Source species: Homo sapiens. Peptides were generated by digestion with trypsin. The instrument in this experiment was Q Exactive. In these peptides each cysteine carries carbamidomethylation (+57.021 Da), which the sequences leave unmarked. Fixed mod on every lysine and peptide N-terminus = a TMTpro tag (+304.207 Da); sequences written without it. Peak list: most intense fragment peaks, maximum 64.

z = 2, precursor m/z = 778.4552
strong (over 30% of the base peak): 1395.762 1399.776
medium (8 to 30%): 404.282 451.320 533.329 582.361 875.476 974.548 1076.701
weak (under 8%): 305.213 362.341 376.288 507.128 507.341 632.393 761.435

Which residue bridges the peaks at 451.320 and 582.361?
They sit 131.041 apart, and that matches methionine (M) (residue mass 131.040).

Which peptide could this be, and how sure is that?
VEVENVMK
Est. probability: 0.99

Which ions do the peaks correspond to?
451.32 [y(1)] | 582.36 [y(2)] | 404.28 [b(1)] | 533.33 [b(2)] | 632.39 [b(3)] | 761.44 [b(4)] | 875.48 [b(5)] | 974.55 [b(6)] | 376.29 [a(1)] | 305.21 [intact tag]

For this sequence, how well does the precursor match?
The calculated m/z comes out at 778.4541, for an error of +1.4 ppm.

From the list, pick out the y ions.
y1 and y2.

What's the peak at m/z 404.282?
m/z 404.282: b(1), the first residue (V), charge 1+.

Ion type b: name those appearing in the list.
b1, b2, b3, b4, b5 and b6.